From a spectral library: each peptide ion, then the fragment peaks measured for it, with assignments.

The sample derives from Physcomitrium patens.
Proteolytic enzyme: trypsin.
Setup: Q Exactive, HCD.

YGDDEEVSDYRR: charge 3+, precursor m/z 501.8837
'102.0554': 14 [immonium E]
'112.0864': 13 [immonium R-NH3]
'113.0629': 59
'119.0491': 98
'120.0810': 20
'129.1023': 26
'130.0870': 17
'136.0757': 1000 [immonium Y]
'147.0439': 43
'148.0759': 33
'149.1073': 18
'157.1329': 27
'164.2446': 13
'175.1188': 94 [y1]
'179.1067': 27
'185.1284': 26
'193.0967': 58 [a2]
'201.1229': 22
'215.1373': 15
'221.0920': 58 [b2]
'231.0609': 18 [internal-DD]
'240.1339': 14
'245.0769': 20 [internal-DE]
'247.6455': 120 [y3++]
'259.0912': 15 [internal-EE]
'279.1332': 51
'283.1380': 17
'303.1439': 15
'311.1349': 44
'336.1185': 19 [b3]
'338.1803': 24
'348.6740': 16 [y5++]
'374.1208': 19 [internal-DEE]
'390.1978': 35
'390.6381': 15
'398.2092': 77 [y6++]
'406.7128': 17
'407.2090': 37
'409.2151': 13
'410.2045': 14
'428.2378': 22
'462.7300': 65 [y7++]
'483.2293': 22
'489.1441': 18 [internal-DDEE]
'492.2345': 61
'492.7486': 122
'494.2823': 55 [y3]
'518.2427': 35 [y8-H2O++]
'527.2509': 141 [y8++]
'541.3173': 27
'546.1664': 16
'576.2802': 61
'584.7669': 212 [y9++]
'606.0586': 14
'613.0195': 14
'633.7667': 23 [y10-NH3++]
'642.2812': 142 [y10++]
'642.6244': 14
'644.3163': 14
'644.8143': 29
'661.7813': 37 [y11-H2O++]
'670.7903': 454 [y11++]
'672.3623': 24
'673.3627': 34
'675.3489': 21
'679.3169': 51 [y5-NH3]
'724.3768': 69
'746.3801': 24
'817.4082': 21
'818.3891': 29
Confidence in the match: 99%